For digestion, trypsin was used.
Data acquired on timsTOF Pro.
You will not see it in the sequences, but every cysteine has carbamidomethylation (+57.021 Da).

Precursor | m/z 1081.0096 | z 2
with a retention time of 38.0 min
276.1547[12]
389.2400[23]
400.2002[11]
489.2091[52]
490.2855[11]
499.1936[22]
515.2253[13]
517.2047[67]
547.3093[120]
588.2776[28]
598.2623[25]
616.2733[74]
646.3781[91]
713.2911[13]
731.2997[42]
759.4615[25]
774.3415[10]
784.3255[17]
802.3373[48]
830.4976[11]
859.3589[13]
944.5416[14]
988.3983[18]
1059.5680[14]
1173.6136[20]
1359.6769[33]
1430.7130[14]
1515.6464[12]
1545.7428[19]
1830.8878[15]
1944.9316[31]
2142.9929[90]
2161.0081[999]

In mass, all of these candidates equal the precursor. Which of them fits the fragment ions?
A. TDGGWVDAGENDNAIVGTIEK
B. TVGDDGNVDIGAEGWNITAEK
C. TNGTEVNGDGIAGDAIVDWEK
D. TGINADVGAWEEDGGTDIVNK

The answer is A, TDGGWVDAGENDNAIVGTIEK. Count of matched b and y ions: 22 for A, 2 for B, 1 for C and 0 for D.

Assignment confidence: very high, 99%
Labelled peaks: 276.1547: y2, 389.2400: y3, 400.2002: int GGWV, 489.2091: a5, 490.2855: y4, 499.1936: b5-18, 517.2047: b5, 547.3093: y5, 588.2776: a6, 598.2623: b6-18, 616.2733: b6, 646.3781: y6, 713.2911: b7-18, 731.2997: b7, 759.4615: y7, 774.3415: a8, 784.3255: b8-18, 802.3373: b8, 830.4976: y8, 859.3589: b9, 944.5416: y9, 988.3983: b10, 1059.5680: y10, 1173.6136: y11, 1359.6769: y13, 1430.7130: y14, 1515.6464: b15, 1545.7428: y15, 1830.8878: y17, 1944.9316: y19, 2161.0081: parent